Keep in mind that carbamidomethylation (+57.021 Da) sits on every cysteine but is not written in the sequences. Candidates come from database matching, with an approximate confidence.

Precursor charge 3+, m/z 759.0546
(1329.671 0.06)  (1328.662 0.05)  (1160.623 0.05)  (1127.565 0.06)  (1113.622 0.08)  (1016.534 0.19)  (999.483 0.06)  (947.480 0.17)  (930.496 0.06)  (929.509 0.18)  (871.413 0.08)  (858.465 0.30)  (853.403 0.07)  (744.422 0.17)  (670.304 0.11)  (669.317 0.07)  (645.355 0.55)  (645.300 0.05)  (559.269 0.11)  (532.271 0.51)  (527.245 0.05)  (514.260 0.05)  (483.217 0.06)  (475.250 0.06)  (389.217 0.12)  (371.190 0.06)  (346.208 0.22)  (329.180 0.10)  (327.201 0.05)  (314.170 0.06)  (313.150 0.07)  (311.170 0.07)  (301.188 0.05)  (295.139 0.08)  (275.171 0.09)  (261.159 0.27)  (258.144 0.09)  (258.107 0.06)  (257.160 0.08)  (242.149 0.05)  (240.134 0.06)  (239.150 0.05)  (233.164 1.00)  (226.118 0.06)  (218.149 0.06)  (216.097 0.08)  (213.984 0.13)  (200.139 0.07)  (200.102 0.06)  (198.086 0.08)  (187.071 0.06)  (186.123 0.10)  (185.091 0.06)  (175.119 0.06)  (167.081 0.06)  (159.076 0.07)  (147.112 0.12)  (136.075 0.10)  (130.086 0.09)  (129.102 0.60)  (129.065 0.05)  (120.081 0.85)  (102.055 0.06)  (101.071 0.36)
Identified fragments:
y1 +K: 147.112
y2 +Q: 275.171
y3 +A: 346.208
y4 +E: 475.250
y5 +G: 532.271
y6 +L: 645.355
y7 +V: 744.422
y8 +N: 858.465
y9 +A: 929.509
y10 +S: 1016.534
b2 +FI: 261.159
b3 +Q: 389.217
b8: 947.480
y1-H2O: 129.102
y1-NH3: 130.086
y2-H2O: 257.160
y2-NH3: 258.144
y3-NH3: 329.180
y5-H2O: 514.260
y11-NH3: 1127.565
y19-NH3^2: 999.483
a2: 233.164
int. SA: 159.076
int. PS-H2O: 167.081
int. PS: 185.091
int. GE: 187.071
int. QS-H2O: 198.086
int. AQ: 200.102
int. QS: 216.097
int. IQ: 242.149
int. GEA: 258.107
int. PSQ-H2O: 295.139
int. PSQ: 313.150
int. NVL: 327.201
int. LGEA: 371.190
imm. Q: 101.071
imm. E: 102.055
imm. F: 120.081
Top candidate: FIQSLKDDPSQSANVLGEAQK, probability 99%
Molecular formula: C98H159N27O35 | Error: -3.2 ppm | Share of listed intensity explained: 80% | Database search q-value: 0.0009 | Organism: Staphylococcus aureus | Peptide ends: one end was not made by the enzyme | Residues whose order the peaks leave open: F1-I2, S4-D8, P9-Q11

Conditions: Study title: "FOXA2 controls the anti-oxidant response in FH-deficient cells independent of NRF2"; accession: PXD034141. The sample is from Mus musculus. Conditions of this sample: strain: Fh1-/- clone 1 cell line; material: cells; genotype: Fh1 knockout; time: 48 hours culture; extract: RIME immunoprecipitation, on-bead tryptic digest. Digestion protease: trypsin. The mass spectrometer used was Q Exactive HF, with HCD as the fragmentation method.